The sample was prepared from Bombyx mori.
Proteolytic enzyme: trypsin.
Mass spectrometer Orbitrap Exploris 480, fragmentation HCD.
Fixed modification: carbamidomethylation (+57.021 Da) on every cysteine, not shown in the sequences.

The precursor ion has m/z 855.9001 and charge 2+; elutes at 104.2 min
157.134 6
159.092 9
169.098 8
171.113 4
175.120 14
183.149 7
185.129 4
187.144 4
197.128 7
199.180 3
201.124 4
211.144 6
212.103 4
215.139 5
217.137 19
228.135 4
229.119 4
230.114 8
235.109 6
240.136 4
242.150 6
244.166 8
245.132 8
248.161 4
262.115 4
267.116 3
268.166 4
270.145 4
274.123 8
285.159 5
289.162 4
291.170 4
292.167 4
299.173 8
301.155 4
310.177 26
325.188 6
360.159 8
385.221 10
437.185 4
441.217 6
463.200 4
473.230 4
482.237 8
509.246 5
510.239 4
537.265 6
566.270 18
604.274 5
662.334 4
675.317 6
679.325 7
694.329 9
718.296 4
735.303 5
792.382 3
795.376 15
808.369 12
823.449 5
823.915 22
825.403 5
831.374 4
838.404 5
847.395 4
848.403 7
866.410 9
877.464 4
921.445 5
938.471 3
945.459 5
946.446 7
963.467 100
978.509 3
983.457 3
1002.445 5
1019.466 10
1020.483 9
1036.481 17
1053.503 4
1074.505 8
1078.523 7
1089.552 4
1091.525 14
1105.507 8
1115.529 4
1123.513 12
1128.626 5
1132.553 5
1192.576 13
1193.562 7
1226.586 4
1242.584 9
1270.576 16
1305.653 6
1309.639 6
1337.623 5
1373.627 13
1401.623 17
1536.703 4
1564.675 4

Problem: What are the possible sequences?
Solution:
1. RLDM(ox)FELDSFMYK	near certain

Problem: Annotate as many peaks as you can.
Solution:
- y2-H2O, 292.167
- y2, 310.177
- b3, 385.221
- y3, 441.217
- y5, 675.317
- b5, 679.325
- b6, 808.369
- precursor-NH3++, 847.395
- b7, 921.445
- b8, 1036.481
- b9-H2O, 1105.507
- b9, 1123.513
- a10, 1242.584
- b10, 1270.576
- b11-CH4SO, 1337.623
- a11, 1373.627
- b11, 1401.623
- b12, 1564.675
Likely co-fragmented peptide: MLDFNNINGLQLTQPATQGGYGGR, charge 3, m/z 855.76; its peaks: y1 175.120, b2 245.132, y3 289.162, b3 360.159, y5 509.246, y6 566.270, y7 694.329, y8 795.376, b7 848.403, y9 866.410, y10 963.467, b9 1019.466, y11 1091.525, b10 1132.553, y12 1192.576, y13 1305.653